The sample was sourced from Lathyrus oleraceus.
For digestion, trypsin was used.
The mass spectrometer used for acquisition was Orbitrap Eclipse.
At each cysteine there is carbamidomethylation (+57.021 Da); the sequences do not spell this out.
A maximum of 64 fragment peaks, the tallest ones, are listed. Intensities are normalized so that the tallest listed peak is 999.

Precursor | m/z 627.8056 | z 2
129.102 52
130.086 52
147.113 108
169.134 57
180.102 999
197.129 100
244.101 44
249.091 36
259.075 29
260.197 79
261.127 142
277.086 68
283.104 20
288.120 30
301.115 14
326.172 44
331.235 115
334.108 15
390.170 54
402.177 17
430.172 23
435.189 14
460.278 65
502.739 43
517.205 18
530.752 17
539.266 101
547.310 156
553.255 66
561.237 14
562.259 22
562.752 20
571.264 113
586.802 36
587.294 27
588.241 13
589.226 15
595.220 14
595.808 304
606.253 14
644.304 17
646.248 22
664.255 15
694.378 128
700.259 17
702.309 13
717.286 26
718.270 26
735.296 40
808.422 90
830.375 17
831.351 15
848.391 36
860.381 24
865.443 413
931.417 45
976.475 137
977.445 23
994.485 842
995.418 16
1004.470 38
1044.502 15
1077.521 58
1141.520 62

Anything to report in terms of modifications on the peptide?
Yes: oxidation on M2.

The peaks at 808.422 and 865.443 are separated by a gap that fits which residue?
Difference 57.021, in line with glycine (G) (residue mass 57.021).

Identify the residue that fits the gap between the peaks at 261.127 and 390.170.
The spacing comes out at 129.043. That corresponds to glutamate (E), residue mass 129.043.

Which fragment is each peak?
[(147.11, "y1"), (260.20, "y2"), (331.24, "y3"), (460.28, "y4"), (547.31, "y5"), (694.38, "y6"), (808.42, "y7"), (865.44, "y8"), (994.49, "y9"), (1141.52, "y10"), (571.26, "y10 2+"), (261.13, "b2"), (390.17, "b3"), (561.24, "b5"), (995.42, "b9"), (129.10, "y1-H2O"), (130.09, "y1-NH3"), (976.48, "y9-H2O"), (1077.52, "y10-CH4SO"), (539.27, "y10-CH4SO 2+"), (562.26, "y10-H2O 2+"), (562.75, "y10-NH3 2+"), (197.13, "b2-CH4SO"), (326.17, "b3-CH4SO"), (644.30, "b6-CH4SO"), (860.38, "b8-CH4SO"), (931.42, "b9-CH4SO"), (1044.50, "b10-CH4SO"), (595.81, "p-CH4SO 2+"), (249.09, "internal M(+15.99)E-CO"), (259.08, "internal M(+15.99)E-H2O"), (277.09, "internal M(+15.99)E"), (283.10, "internal EGN-H2O"), (288.12, "internal SEA"), (301.12, "internal EGN"), (334.11, "internal M(+15.99)EG"), (435.19, "internal FSEA")]

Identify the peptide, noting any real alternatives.
LM(+15.99)EGNFSEALK (prob. 0.99)

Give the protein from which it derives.
Chloroplast lumen common family protein (KIW84_031785, A0A9D5B0S9, Pisum sativum), residues 271 to 281.

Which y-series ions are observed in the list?
y1, y2, y3, y4, y5, y6, y7, y8, y9 and y10.